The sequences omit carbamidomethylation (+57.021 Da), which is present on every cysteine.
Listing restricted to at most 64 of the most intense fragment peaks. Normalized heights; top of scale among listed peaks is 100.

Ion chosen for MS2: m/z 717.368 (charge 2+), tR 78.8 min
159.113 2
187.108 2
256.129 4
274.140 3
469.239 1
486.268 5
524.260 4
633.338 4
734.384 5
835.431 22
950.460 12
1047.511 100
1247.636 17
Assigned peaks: y4 486.268, y5 633.338, y6 734.384, y7 835.431, y8 950.460, y9 1047.511, y9^2 524.260, y11 1247.636, b2 187.108, b3 274.140, y4-NH3 469.239, b3-H2O 256.129, a2 159.113
Possible peptides:
1) SVSLPDTTFPVDR	confident
Modifications: none; Elemental formula: C63H100N16O22; Calculated monoisotopic mass: 1432.7198 Da; Intensity explained: 100%; Cleavages seen: 8 of 12; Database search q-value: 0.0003; Neutral mass: 1432.721 Da; Specificity: one end was not made by the enzyme; Order not shown by the fragments: S1-V2, P10-R13

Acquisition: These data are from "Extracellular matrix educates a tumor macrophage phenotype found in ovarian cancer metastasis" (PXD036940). Sample from Homo sapiens. Digest: trypsin. For these measurements the instrument was Q Exactive.